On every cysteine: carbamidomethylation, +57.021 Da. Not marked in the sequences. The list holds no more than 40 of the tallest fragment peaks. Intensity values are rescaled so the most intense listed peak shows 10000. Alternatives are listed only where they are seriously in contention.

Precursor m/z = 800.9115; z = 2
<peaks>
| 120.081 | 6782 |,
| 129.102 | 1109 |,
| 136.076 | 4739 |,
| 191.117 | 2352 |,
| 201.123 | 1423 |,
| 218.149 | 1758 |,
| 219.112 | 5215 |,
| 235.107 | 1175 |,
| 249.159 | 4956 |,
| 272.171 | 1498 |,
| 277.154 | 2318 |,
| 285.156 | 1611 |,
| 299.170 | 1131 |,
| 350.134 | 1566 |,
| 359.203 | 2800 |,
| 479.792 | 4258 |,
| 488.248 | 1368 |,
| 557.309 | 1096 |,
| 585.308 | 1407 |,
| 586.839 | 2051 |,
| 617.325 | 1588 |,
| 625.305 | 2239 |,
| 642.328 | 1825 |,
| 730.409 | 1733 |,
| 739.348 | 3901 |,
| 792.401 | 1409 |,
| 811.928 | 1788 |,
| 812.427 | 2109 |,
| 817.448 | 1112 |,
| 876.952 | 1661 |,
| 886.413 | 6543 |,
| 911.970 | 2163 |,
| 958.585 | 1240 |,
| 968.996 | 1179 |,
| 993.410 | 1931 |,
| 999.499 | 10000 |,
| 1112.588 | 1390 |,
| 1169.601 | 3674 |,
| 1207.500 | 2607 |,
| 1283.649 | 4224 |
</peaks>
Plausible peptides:
  FAVNGILFNHESPR (99%)
Calculated mass: 1599.8158 Da | Precursor mass error: -4.6 ppm | Matched intensity: 56% | Bond coverage: 11 of 13 | Protein: GDP-mannose 4,6 dehydratase (GMDS, O60547) | Location: 200-213 | Species: Homo sapiens | Measured neutral mass: 1599.808 Da | Residues the ladder does not order: F1-A2, P13-R14
Fragment ions:
y2: 272.171
y3: 359.203
y4: 488.248
y5: 625.305
y6: 739.348
y7: 886.413
y8: 999.499
y9: 1112.588
y10: 1169.601
y10++: 585.308
y11: 1283.649
y11++: 642.328
b2: 219.112
a2: 191.117
prec-NH3++: 792.401
internal AVN: 285.156
imm F: 120.081

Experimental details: The sample was sourced from Homo sapiens. Fragmentation was carried out by HCD.